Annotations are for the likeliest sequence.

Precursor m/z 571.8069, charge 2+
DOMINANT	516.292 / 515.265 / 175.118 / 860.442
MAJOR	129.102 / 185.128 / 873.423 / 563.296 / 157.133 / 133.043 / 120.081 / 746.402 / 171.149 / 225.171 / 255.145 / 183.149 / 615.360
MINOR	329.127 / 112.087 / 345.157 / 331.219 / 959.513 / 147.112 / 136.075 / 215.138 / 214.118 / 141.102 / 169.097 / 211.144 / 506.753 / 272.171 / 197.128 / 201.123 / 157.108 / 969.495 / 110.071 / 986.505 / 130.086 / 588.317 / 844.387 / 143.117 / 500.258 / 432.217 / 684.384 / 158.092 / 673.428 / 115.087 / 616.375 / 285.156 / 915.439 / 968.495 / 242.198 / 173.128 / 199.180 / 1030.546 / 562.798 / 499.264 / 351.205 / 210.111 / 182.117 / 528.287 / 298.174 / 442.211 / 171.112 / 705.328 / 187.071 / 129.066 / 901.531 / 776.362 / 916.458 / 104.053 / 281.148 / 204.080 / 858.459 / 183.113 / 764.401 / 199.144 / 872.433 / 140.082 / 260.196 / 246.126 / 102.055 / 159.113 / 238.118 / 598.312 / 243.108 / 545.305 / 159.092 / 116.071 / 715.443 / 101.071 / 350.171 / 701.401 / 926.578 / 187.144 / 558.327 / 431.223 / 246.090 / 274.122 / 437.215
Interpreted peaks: -
Ranking: no confident match
Precursor neutral mass: 1141.599 Da

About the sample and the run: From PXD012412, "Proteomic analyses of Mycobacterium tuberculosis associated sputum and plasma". The study covers Mycobacterium tuberculosis and Homo sapiens. Sample details: extract: FASP tryptic digest. Proteolysis was carried out with trypsin. Measured on Q Exactive (HCD).